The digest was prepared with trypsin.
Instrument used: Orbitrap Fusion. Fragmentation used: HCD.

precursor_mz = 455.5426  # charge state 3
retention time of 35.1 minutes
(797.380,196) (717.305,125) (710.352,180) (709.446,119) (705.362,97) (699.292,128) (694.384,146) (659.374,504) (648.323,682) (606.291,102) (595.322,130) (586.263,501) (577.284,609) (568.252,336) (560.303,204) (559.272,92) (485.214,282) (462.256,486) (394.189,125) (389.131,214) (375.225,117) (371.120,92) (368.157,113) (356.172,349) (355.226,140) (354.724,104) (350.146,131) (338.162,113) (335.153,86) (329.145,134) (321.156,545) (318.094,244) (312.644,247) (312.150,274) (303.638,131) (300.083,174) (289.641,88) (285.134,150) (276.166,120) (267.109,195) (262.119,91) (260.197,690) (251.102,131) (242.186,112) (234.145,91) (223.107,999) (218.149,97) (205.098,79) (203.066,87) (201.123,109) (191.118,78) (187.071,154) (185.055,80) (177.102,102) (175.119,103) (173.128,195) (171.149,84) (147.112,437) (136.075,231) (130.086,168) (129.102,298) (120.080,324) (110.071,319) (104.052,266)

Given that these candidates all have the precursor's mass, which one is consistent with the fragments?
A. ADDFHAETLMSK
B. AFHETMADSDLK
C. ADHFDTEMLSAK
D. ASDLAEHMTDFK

Answer: B (AFHETMADSDLK). Match counts for b and y ions: 3 for A, 10 for B, 3 for C and 2 for D.

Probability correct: 99%
Assignments:
y1	147.11
y2	260.20
y3	375.23
y4	462.26
y5	577.28
y6	648.32
b3	356.17
b4	485.21
b5	586.26
b6	717.31
y1-H2O	129.10
y1-NH3	130.09
y2-H2O	242.19
y5-H2O	559.27
b3-H2O	338.16
b5-H2O	568.25
b6-H2O	699.29
b6-H2O^2+	350.15
a2	191.12
internal DS-H2O	185.06
internal AD	187.07
internal DS	203.07
internal HE	267.11
internal FH	285.13
internal DSD-H2O	300.08
internal DSD	318.09
internal HET	368.16
internal ADSD	389.13
M immonium	104.05
H immonium	110.07
F immonium	120.08